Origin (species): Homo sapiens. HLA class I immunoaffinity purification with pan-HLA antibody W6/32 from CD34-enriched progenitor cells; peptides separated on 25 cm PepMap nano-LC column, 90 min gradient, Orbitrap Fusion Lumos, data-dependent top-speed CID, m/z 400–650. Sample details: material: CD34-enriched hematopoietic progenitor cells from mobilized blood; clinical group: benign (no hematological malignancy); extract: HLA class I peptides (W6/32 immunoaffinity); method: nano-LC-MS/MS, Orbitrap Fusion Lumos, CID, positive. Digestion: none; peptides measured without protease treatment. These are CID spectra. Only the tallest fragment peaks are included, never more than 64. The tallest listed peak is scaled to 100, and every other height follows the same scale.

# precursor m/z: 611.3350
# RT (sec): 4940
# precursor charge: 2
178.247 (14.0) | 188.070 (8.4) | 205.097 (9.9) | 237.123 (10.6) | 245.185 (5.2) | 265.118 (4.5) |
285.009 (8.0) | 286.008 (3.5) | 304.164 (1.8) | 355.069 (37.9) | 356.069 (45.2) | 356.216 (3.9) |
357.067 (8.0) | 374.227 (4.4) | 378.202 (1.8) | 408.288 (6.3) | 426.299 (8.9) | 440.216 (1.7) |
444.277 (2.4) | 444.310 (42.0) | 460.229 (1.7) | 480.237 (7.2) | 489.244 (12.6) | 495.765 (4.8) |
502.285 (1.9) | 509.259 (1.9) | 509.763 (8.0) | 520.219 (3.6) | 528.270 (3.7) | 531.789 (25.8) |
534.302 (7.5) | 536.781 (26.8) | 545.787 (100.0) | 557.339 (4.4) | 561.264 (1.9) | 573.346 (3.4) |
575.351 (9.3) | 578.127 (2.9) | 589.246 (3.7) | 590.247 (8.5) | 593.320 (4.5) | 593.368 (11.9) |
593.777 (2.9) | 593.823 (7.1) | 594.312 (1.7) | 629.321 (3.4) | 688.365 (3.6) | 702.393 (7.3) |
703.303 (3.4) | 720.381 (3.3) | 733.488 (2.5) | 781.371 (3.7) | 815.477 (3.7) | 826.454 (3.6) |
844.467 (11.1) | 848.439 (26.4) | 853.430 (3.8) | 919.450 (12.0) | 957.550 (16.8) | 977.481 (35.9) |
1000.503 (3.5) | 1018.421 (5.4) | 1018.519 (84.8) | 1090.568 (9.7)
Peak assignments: y2+ 245.185, y3+ 374.227, y4+ 502.285, y5+ 688.365, y6+ 844.467, y7+ 957.550, b2+ 265.118, b3+ 378.202, b4+ 534.302, b5+ 720.381, b6+ 848.439, b7+ 977.481, b7++ 489.244, b8+ 1090.568, b8++ 545.787, y3-H2O+ 356.216, y6-H2O+ 826.454, b7-H2O++ 480.237, b8-H2O++ 536.781, a2+ 237.123
Suggested sequence: TYIRWQELL
Match confidence: 99%
Runners-up: none
Mods: none; Elemental formula: C58H88N14O15; Calculated monoisotopic mass: 1220.6554 Da; Intensity explained: 40%; Bonds covered: 7 of 8; Protein match: Protein FAM178B (FAM178B, Q8IXR5); Measured neutral mass: 1220.655 Da; Residues the ladder does not order: T1-Y2